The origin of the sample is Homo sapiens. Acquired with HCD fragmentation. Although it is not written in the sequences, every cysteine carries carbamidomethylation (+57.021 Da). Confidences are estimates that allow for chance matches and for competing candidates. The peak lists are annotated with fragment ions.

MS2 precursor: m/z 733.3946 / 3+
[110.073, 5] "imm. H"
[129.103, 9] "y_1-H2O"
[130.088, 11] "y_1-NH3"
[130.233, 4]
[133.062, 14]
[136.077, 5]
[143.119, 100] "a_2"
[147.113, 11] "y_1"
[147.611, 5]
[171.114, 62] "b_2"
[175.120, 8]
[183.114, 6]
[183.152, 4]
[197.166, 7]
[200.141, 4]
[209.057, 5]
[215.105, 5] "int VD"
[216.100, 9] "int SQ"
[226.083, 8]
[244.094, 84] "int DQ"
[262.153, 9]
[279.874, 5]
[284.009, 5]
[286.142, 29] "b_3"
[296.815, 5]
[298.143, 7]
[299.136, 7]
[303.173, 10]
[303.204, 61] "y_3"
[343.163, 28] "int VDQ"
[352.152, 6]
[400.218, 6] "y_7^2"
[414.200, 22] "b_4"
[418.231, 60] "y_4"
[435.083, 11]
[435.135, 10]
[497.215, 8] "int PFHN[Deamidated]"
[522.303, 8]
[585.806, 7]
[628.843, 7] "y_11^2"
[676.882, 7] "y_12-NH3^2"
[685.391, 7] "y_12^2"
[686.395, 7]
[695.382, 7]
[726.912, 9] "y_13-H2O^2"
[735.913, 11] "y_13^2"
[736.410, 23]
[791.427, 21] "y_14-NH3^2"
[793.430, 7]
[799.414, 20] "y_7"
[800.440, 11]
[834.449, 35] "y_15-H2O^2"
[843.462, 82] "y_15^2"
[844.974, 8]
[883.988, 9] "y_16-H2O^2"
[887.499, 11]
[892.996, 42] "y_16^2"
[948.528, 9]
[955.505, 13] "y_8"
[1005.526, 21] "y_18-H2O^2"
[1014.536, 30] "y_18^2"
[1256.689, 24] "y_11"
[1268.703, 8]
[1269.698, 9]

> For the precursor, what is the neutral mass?
Neutral mass: 2197.162 Da; formula: (m/z − 1.00728) × 3.

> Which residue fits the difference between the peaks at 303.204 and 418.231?
The residue matching the gap of 115.027 is asparagine (N) with deamidation, residue mass 115.027.

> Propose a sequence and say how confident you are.
AVDQVSQTISLTRPFHN[Deamidated]GVK
ID confidence: 0.99